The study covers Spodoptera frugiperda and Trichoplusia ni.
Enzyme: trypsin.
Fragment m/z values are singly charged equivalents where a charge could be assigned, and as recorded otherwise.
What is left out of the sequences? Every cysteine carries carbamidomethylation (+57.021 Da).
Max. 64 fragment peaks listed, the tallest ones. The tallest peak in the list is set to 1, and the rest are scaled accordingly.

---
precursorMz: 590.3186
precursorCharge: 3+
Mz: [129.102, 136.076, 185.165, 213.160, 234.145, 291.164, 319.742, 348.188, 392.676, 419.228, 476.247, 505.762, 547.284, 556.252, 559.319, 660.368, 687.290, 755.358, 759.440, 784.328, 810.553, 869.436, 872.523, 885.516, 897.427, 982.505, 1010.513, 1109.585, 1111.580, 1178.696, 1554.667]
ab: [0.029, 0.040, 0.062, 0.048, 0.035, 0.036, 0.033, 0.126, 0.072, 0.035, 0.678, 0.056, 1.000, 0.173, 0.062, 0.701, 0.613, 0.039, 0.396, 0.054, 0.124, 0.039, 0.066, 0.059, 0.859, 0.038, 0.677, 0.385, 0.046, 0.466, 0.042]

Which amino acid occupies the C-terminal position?
K (lysine).

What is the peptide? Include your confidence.
AAEHFMPLIVIAGAGGSK
Estimated probability: 99%

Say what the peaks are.
y2 (234.145) | y3 (291.164) | y4 (348.188) | y5 (419.228) | y6 (476.247) | y7 (547.284) | y8 (660.368) | y9 (759.440) | y10 (872.523) | b5 (556.252) | b6 (687.290) | b7++ (392.676) | b8 (897.427) | b9 (1010.513) | b9++ (505.762) | b10 (1109.585) | y1-H2O (129.102) | a8 (869.436) | internal IV-CO (185.165) | internal IV (213.160)

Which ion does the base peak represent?
What appears at m/z 547.284 is y7, namely the last 7 residues (AGAGGSK), charge 1+.